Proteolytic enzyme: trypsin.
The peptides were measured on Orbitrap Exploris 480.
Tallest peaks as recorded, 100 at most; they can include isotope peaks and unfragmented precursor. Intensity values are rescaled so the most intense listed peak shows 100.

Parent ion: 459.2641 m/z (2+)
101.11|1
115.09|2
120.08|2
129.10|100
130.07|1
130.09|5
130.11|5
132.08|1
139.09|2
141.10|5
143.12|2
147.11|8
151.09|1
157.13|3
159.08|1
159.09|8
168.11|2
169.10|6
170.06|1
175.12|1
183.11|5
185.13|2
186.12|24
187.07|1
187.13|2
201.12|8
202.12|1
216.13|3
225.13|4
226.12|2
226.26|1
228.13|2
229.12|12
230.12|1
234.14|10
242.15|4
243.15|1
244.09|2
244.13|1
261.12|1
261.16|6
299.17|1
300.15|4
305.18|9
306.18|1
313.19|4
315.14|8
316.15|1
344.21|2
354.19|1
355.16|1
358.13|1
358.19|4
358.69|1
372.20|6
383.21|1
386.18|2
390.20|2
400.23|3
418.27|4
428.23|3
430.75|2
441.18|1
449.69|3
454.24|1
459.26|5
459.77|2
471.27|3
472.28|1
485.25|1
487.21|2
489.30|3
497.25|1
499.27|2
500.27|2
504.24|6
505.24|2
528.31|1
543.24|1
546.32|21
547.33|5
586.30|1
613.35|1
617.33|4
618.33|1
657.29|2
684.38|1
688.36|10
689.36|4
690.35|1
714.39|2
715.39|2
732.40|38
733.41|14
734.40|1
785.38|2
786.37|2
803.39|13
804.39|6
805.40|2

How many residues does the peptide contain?
The peptide has 9 residues.

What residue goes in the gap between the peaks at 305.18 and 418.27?
Taking the difference yields 113.09, in agreement with leucine or isoleucine (L/I), residue mass 113.08.

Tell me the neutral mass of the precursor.
916.514 Da = 2 × (m/z − 1.00728).

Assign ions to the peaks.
[(101.11, "Imm-K"), (129.10, "y1-H2O"), (130.09, "y1-NH3"), (130.11, "y1-H2O 13C"), (147.11, "y1"), (157.13, "internal AL-CO"), (159.08, "internal AS"), (159.09, "Imm-W"), (168.11, "b2-H2O"), (169.10, "b2-NH3"), (185.13, "internal AL"), (186.12, "b2"), (187.13, "b2 13C"), (201.12, "y4-NH3^2"), (216.13, "y2-H2O"), (234.14, "y2"), (242.15, "internal GAL"), (305.18, "y3"), (306.18, "y3 13C"), (313.19, "internal GALA"), (315.14, "internal WGA"), (316.15, "internal WGA 13C"), (344.21, "a3"), (354.19, "b3-H2O"), (358.19, "y7-NH3^2"), (358.69, "y7-NH3^2 13C"), (372.20, "b3"), (418.27, "y4"), (428.23, "internal WGAL"), (430.75, "y8^2"), (459.26, "prec^2"), (459.77, "prec^2 13C"), (489.30, "y5"), (528.31, "y6-H2O"), (546.32, "y6"), (547.33, "y6 13C"), (613.35, "b6"), (684.38, "b7"), (714.39, "y7-H2O"), (715.39, "y7-H2O 13C"), (732.40, "y7"), (733.41, "y7 13C"), (734.40, "y7 13C2")]

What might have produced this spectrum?
GKWGALASK [99%]
Further peaks fit a co-eluting peptide: IDALNENK/2 at m/z 458.74, with b2 229.12, y2 261.16, b3 300.15, y3 390.20, y4 504.24, y5 617.33, y6 688.36, y7 803.39